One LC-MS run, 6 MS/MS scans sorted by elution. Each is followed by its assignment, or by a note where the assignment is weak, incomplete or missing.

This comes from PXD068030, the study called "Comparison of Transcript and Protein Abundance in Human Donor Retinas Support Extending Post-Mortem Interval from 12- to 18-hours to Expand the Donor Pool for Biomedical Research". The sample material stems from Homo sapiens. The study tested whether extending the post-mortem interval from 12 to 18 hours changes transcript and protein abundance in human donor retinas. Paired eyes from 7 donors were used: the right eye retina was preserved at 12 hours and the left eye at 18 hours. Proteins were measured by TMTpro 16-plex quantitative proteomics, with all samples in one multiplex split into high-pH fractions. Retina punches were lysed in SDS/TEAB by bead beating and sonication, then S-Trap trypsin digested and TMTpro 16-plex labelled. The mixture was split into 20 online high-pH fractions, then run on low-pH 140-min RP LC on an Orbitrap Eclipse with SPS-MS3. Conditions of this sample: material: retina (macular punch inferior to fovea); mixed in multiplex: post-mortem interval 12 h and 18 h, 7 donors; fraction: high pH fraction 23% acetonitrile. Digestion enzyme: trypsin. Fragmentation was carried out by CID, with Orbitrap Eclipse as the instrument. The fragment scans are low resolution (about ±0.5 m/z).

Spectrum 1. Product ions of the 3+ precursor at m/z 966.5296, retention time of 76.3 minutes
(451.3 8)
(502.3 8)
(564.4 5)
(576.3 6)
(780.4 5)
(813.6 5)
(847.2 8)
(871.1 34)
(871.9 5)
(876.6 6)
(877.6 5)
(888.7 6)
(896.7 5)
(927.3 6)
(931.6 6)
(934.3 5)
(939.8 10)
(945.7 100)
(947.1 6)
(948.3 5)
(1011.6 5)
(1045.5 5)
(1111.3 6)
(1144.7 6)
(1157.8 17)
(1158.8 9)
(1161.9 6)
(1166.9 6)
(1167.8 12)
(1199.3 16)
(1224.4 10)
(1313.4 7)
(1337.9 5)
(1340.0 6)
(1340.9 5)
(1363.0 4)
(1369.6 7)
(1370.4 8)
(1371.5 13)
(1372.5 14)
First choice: (tmtpro)-RN(deam)GSLPDC(cam)PPPEDPAIAQLLK(tmtpro) (confidence 70%); alternatively (tmtpro)-R(cit)NGSLPDC(cam)PPPEDPAIAQLLK(tmtpro) (confidence 10%); alternatively other (confidence 20%)
What each peak is for the first candidate:
| m/z | ion |
|---|---|
| 451.3 | y1 |
| 564.4 | y2 |
| 576.3 | b2 |
| 813.6 | b12++ |
| 847.2 | y13++ |
| 871.1 | b13++ |
| 876.6 | y5 |
| 927.3 | y14++ |
| 945.7 | b15-H2O++ |
| 1011.6 | b16++ |
| 1045.5 | b7 |
| 1111.3 | b18++ |
| 1157.8 | y8 |
| 1158.8 | y8 M+1 |
| 1161.9 | y19++ |
| 1167.8 | b19++ |
| 1224.4 | b20++ |

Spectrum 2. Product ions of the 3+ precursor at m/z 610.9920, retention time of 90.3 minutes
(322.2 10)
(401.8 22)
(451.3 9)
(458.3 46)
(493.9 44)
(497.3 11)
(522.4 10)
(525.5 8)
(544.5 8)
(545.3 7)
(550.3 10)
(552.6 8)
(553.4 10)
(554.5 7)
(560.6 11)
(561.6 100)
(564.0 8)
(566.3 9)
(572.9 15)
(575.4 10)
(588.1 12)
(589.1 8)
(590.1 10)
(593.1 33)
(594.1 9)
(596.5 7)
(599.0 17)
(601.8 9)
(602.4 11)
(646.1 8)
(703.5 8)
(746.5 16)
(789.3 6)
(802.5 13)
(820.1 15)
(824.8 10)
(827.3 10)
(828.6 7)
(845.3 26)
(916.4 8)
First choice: (tmtpro)-ADVIVLAGTVC(triox)DFR (confidence 85%); alternatively other (confidence 15%)
What each peak is:
| m/z | ion |
|---|---|
| 322.2 | y2 |
| 458.3 | b6++ or y8++ |
| 493.9 | b7++ |
| 522.4 | b8++ |
| 564.0 | b9-H2O++ |
| 572.9 | b9++ |
| 588.1 | y4 |
| 703.5 | b4 |
| 746.5 | b12-H2O++ |
| 802.5 | b5 |
| 820.1 | b13-H2O++ |
| 827.3 | y7-H2O |
| 845.3 | y7 |
| 916.4 | y8 |

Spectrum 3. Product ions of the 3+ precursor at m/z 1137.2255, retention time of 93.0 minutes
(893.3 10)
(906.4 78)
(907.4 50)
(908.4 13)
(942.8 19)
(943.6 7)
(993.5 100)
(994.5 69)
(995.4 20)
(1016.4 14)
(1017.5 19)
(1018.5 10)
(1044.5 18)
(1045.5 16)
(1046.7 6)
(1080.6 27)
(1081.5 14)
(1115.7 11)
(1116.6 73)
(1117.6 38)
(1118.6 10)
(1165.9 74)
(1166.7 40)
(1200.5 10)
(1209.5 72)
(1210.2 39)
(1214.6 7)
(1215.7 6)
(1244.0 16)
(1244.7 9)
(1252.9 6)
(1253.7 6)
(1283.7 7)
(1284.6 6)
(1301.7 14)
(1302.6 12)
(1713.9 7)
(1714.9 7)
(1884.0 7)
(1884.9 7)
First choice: (tmtpro)-SYIEGYVPSQADVAVFEAVSSPPPADLC(cam)H (confidence 90%)
What each peak is:
| m/z | ion |
|---|---|
| 893.3 | b14++ |
| 906.4 | y8 |
| 907.4 | y8 M+1 |
| 942.8 | b15++ |
| 993.5 | y9 |
| 994.5 | y9 M+1 |
| 1016.4 | b16++ |
| 1017.5 | b6 |
| 1018.5 | b6 M+1 |
| 1080.6 | b17++ or y10 |
| 1116.6 | b7 |
| 1117.6 | b7 M+1 |
| 1165.9 | b19++ |
| 1209.5 | b20++ |
| 1252.9 | b21++ |
| 1283.7 | b9-NH3 |
| 1284.6 | b9-NH3 M+1 |
| 1301.7 | b22++ |
| 1713.9 | b13 |
| 1714.9 | b13 M+1 |
| 1884.0 | b15 |
| 1884.9 | b15 M+1 |

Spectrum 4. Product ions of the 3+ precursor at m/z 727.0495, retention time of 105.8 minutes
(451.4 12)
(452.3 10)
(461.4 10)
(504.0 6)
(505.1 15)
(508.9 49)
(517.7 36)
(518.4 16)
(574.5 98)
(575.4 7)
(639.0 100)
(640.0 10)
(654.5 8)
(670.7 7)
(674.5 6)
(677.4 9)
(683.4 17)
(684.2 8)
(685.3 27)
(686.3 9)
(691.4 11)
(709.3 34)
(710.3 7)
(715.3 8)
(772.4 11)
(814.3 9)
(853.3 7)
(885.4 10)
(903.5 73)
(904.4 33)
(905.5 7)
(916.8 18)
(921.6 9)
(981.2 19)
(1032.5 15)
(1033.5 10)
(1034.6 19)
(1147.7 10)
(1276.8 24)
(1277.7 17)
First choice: (tmtpro)-LLC(cam)ETLLEPGC(cam)QLESL (confidence 90%)
What each peak is:
| m/z | ion |
|---|---|
| 461.4 | y4 or b5++ |
| 517.7 | b6++ |
| 574.5 | b7++ |
| 639.0 | b8++ |
| 691.4 | b3 |
| 885.4 | y8-H2O |
| 903.5 | y8 |
| 904.4 | y8 M+1 |
| 916.8 | b13++ |
| 921.6 | b5 |
| 981.2 | b14++ |
| 1032.5 | y9 |
| 1033.5 | y9 M+1 |
| 1034.6 | b6 |
| 1147.7 | b7 |
| 1276.8 | b8 |
| 1277.7 | b8 M+1 |

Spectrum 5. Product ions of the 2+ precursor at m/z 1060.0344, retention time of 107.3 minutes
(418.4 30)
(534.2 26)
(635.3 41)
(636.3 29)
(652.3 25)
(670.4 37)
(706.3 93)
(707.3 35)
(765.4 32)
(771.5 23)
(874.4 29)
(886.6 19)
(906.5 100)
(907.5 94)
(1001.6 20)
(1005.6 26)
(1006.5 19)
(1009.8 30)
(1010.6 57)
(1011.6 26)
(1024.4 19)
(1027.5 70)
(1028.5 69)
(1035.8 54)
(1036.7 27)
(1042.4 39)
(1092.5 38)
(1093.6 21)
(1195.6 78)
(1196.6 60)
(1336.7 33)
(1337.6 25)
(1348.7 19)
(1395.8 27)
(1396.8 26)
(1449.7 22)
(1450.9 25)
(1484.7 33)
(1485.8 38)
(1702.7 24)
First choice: (tmtpro)-LC(triox)TLDESVSLATMIDR (confidence 85%); alternatively other (confidence 15%)
What each peak is:
| m/z | ion |
|---|---|
| 418.4 | b1 |
| 534.2 | y4 |
| 635.3 | y5 |
| 652.3 | b3-H2O |
| 670.4 | b3 |
| 706.3 | y6 |
| 707.3 | y6 M+1 |
| 765.4 | b4-H2O |
| 906.5 | y8 |
| 1005.6 | y9 |
| 1006.5 | y9 M+1 |
| 1027.5 | b6 |
| 1092.5 | y10 |
| 1093.6 | y10 M+1 |
| 1195.6 | b8-H2O |
| 1196.6 | b8-H2O M+1 |
| 1336.7 | y12 |
| 1337.6 | y12 M+1 |
| 1395.8 | b10-H2O |
| 1396.8 | b10-H2O M+1 |
| 1449.7 | y13 |
| 1484.7 | b11 |
| 1485.8 | b11 M+1 |

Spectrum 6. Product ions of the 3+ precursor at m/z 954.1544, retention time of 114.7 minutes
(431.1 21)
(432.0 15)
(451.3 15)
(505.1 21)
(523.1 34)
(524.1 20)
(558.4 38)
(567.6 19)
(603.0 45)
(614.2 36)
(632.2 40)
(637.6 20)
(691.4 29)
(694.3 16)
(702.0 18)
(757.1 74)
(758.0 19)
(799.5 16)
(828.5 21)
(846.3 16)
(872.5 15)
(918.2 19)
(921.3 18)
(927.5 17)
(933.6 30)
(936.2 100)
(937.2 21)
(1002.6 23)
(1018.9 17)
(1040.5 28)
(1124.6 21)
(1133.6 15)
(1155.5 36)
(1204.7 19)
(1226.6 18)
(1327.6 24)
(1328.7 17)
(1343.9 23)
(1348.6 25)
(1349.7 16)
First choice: (tmtpro)-TAVDLESLASQ(deam)LTADLQEVSGDHR (confidence 85%); alternatively other (confidence 15%)
What each peak is:
| m/z | ion |
|---|---|
| 558.4 | b3-H2O |
| 603.0 | b9++ |
| 614.2 | y11++ or y17+++ |
| 691.4 | b4 |
| 799.5 | y7 |
| 921.3 | y17++ |
| 927.5 | y8 |
| 933.6 | b6 |
| 1002.6 | b7-H2O |
| 1040.5 | y9 |
| 1133.6 | b8 |
| 1155.5 | y10 |
| 1204.7 | b9 |
| 1226.6 | y11 |
| 1327.6 | y12 |
| 1328.7 | y12 M+1 |
| 1343.9 | b23++ |